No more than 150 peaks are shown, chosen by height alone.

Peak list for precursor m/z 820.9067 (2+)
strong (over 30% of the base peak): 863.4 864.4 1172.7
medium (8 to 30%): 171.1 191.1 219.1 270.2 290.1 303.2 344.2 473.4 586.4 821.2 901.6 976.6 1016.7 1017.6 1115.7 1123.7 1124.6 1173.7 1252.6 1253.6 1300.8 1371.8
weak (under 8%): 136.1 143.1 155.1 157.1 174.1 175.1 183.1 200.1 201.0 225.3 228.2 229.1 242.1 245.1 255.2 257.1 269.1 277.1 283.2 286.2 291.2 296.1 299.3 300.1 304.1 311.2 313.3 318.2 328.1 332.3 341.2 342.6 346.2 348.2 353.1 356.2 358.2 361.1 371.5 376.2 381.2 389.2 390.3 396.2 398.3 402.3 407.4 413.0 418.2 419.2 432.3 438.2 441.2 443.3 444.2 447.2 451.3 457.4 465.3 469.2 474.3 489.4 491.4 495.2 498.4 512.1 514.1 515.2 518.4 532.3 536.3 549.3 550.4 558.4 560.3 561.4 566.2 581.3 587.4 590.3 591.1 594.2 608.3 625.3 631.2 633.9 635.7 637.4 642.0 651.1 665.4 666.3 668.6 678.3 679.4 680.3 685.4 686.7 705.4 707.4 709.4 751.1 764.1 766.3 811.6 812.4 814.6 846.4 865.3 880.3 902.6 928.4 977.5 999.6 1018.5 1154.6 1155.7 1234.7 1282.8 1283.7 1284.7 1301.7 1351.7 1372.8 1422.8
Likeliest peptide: AFAVEFLPGQYDQR
How sure: 99%
Other contenders: n/a
Mods: none | Theoretical neutral mass: 1639.7995 Da | Share of listed intensity explained: 40% | Cleavages seen: 11 of 13 | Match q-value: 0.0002 | Protein: Phosphoribosylformylglycinamidine synthase (Ccel_0499, B8I6I9) | Residues: 84-97 | Observed mass: 1639.799 Da | Stretches of unproven order: A1-F2, Y11-D12
Identified fragments:
136.1  imm(Y)
175.1  y1
191.1  a2
219.1  b2
286.2  y2-17
290.1  b3
303.2  y2
389.2  b4
518.4  b5
581.3  y4
637.4  a6
665.4  b6
666.3  b6 13C
709.4  y5
766.3  y6
846.4  y7-17
863.4  y7
864.4  y7 13C
976.6  y8
977.5  y8 13C
1123.7  y9
1124.6  y9 13C
1234.7  y10-18
1252.6  y10
1253.6  y10 13C
1351.7  y11

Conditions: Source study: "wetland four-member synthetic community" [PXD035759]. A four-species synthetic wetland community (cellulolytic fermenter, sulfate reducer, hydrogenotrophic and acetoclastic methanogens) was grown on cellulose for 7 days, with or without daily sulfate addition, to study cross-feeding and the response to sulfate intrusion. Recorded for this sample: organism: Ruminiclostridium cellulolyticum + Desulfovibrio vulgaris + Methanospirillum hungatei + Methanosaeta concilii; strain: H10 + Hildenborough + JF-1 + GP6; material: cells (quad-culture cell pellet); medium: modified VM medium with 10 g/L cellulose. Enzyme: trypsin. Setup: LTQ Orbitrap Elite, HCD. Expect fragment mass errors of up to 0.5 m/z.